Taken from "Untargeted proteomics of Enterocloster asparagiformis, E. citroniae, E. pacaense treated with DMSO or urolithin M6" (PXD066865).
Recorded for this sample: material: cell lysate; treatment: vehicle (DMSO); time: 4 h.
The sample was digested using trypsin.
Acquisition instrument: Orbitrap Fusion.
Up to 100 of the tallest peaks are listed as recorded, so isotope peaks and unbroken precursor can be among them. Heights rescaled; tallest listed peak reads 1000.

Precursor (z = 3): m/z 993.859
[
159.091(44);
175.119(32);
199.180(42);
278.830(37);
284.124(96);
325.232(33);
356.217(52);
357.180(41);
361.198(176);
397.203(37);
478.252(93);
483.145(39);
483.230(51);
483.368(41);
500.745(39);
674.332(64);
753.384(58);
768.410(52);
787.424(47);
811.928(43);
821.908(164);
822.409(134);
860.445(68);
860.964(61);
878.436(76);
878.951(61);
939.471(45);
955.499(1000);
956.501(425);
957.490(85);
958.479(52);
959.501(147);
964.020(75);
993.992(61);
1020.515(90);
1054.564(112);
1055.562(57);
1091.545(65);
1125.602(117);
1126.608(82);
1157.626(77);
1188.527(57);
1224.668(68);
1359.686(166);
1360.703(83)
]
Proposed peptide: ILEVGDQVRDFSPGEIVAVPAITPDWR
Match confidence: 90%
Chemical formula: C135H211N35O41
Backbone bonds with an ion: 9 of 26
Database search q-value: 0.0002
Species: [Clostridium] asparagiforme
Neutral mass: 2978.555 Da
Order not fixed by the main ion series: I1-E3, V4-S12, P13-E15, V17-A18, P20-I22, T23-D25
Assignments:
mz,ion
175.119,y1
361.198,y2
674.332,y5
955.499,y8
478.252,y8^2+
1054.564,y9
1224.668,y11
356.217,b3
1359.686,b12
821.908,b15^2+
199.180,a2
284.124,PGE internal
159.091,W immonium
822.409,b15^2+ isotope
956.501,y8 isotope
1055.562,y9 isotope